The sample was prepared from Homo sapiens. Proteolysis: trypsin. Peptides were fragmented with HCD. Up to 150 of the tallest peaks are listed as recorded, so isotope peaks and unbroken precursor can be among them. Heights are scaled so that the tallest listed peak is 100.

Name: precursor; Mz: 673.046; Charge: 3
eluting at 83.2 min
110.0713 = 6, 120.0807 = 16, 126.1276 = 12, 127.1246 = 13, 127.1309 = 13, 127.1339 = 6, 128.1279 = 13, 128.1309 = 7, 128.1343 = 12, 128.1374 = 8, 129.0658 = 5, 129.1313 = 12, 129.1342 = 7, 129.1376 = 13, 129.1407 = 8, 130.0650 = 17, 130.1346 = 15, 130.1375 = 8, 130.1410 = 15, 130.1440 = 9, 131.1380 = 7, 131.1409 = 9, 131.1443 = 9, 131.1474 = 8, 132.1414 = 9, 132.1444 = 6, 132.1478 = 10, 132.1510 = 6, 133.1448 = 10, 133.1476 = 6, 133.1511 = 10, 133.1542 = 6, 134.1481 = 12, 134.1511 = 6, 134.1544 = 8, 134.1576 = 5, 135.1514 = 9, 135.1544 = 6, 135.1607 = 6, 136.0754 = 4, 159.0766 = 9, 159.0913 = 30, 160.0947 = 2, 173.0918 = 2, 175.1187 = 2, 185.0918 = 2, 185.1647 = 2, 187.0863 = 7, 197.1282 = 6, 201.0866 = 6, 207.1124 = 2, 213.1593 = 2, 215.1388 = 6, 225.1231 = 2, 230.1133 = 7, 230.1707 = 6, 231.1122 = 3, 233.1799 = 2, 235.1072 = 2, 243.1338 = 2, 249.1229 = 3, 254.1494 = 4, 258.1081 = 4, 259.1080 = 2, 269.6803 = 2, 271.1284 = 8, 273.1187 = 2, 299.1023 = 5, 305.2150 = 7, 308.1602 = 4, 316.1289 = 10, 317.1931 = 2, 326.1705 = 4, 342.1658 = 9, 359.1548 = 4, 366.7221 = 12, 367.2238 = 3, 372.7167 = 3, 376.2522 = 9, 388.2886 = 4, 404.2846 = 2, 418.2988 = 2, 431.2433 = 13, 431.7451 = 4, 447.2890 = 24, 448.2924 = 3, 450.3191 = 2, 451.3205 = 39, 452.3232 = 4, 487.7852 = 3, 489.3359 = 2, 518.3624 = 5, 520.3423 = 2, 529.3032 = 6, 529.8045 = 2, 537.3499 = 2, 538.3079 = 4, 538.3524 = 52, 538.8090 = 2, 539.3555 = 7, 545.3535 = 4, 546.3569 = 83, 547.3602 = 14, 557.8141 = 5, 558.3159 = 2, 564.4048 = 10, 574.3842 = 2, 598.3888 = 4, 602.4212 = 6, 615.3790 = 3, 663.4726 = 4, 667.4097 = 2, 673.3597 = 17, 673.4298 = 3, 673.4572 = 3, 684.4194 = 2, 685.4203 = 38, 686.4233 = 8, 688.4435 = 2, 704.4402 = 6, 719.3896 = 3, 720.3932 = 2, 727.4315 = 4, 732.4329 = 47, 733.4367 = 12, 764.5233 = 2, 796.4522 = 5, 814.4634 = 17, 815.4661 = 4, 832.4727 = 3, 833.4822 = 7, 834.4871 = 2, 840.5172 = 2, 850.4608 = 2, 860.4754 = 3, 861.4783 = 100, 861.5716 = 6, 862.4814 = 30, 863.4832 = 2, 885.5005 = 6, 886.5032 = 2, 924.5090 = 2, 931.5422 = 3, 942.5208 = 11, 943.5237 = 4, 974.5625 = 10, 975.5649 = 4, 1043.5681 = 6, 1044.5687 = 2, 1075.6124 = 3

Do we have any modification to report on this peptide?
Modified: yes (a TMTpro tag on the N-terminus and a TMTpro tag on K13).

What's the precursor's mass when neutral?
It is 2016.116 Da, since (m/z − 1.00728) × 3 gives that value.

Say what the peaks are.
y1 at 451.3205, y2 at 538.3524, y2++ at 269.6803, y3 at 685.4203, y4 at 814.4634, y5 at 885.5005, y6 at 942.5208, y7 at 1043.5681, b1 at 376.2522, b2 at 447.2890, b3 at 546.3569, b4 at 732.4329, b5 at 861.4783, b6 at 974.5625, b7 at 1075.6124, y2-H2O at 520.3423, y3-H2O at 667.4097, y4-H2O at 796.4522, y6-H2O at 924.5090, a3 at 518.3624, a4 at 704.4402, a5 at 833.4822, int GA at 129.0658, int TG at 159.0766, int AE-CO at 173.0918, int IT-H2O at 197.1282, int AE at 201.0866, int FS-CO at 207.1124, int IT at 215.1388, int EI-H2O at 225.1231, int TGA at 230.1133, int FS at 235.1072, int EI at 243.1338, int GAE at 258.1081, int WE at 316.1289, int TGAE at 359.1548, immonium F at 120.0807, immonium W at 159.0913, cleaved tag at 305.2150, reporter at 126.1276, reporter at 127.1246, reporter at 127.1309, reporter at 127.1339, reporter at 128.1279, reporter at 128.1309, reporter at 128.1343, reporter at 128.1374, reporter at 129.1313, reporter at 129.1342, reporter at 129.1376, reporter at 129.1407, reporter at 130.1346, reporter at 130.1375, reporter at 130.1410, reporter at 130.1440, reporter at 131.1380, reporter at 131.1409, reporter at 131.1443, reporter at 131.1474, reporter at 132.1414, reporter at 132.1444, reporter at 132.1478, reporter at 132.1510, reporter at 133.1448, reporter at 133.1476, reporter at 133.1511, reporter at 133.1542, reporter at 134.1481, reporter at 134.1511, reporter at 134.1544, reporter at 134.1576, reporter at 135.1514, reporter at 135.1544, reporter at 135.1607, immonium W isotope at 160.0947, b2 isotope at 448.2924, y1 isotope at 452.3232, y2 isotope at 539.3555, b3 isotope at 547.3602, y3 isotope at 686.4233, b4 isotope at 733.4367, y4 isotope at 815.4661, a5 isotope at 834.4871, b5 isotope at 862.4814, b5 2nd isotope at 863.4832, y5 isotope at 886.5032, y6 isotope at 943.5237, b6 isotope at 975.5649, y7 isotope at 1044.5687

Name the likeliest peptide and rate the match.
[TMTpro]-AAVWEITGAEFSK[TMTpro]
Conf.: 99%
Next best: none in contention

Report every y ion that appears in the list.
y1, y2, y3, y4, y5, y6 and y7.

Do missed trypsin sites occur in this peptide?
Missed cleavages: none.

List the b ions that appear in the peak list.
b1, b2, b3, b4, b5, b6 and b7.